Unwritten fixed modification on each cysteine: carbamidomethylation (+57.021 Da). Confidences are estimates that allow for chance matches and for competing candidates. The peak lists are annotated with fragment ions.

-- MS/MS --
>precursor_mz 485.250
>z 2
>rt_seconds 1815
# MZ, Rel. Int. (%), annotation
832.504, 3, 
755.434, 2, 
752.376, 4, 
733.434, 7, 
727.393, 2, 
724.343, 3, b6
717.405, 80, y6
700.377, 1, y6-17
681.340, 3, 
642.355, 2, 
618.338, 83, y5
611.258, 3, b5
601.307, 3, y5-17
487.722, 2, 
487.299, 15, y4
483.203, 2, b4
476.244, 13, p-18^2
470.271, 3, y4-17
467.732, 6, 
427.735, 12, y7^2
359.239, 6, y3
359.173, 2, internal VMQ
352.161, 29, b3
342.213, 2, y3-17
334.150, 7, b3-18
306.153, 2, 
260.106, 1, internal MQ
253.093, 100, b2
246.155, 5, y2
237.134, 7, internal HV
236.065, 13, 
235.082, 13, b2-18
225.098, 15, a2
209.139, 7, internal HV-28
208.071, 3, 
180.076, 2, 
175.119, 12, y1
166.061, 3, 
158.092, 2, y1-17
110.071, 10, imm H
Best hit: DHVMQLAR (prob. 99%)
Mods: none
Molecular formula: C40H68N14O12S
Protein's organism: Homo sapiens
Measured neutral mass: 968.485 Da
Order taken from the database: none

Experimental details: The origin of the sample is Homo sapiens. The fragmentation method was HCD.